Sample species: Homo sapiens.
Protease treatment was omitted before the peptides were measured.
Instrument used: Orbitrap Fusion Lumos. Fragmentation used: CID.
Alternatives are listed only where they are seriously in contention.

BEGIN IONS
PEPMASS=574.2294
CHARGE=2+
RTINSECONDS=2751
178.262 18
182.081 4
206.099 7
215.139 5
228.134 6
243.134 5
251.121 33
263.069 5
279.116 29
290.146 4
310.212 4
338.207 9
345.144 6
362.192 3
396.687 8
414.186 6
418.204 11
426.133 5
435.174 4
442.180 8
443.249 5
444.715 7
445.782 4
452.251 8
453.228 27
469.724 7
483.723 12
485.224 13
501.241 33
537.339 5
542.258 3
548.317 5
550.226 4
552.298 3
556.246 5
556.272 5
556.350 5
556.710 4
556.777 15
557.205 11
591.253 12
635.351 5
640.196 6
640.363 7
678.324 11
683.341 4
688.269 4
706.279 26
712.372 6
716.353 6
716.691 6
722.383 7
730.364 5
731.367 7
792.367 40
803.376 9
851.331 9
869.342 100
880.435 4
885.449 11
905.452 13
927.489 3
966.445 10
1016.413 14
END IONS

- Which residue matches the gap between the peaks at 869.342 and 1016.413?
  A gap of 147.071 fits phenylalanine (F), residue mass 147.068.

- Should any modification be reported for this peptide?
  No, none.

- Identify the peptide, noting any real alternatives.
  #1 MFYDGNHTY	0.99

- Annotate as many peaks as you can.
  y1 = 182.081, a2 = 251.121, b2 = 279.116, a3 = 414.186, y7^2 = 435.174, b3 = 442.180, b4 = 557.205, y5 = 591.253, y6-18 = 688.269, y6 = 706.279, y7-18 = 851.331, y7 = 869.342, y8 = 1016.413
Apparently also in the isolation window: EIINIM(ox)QDR/2 at m/z 574.29, with b2 = 243.134, y2 = 290.146, y3 = 418.204, y5 = 678.324, y6 = 792.367, y7 = 905.452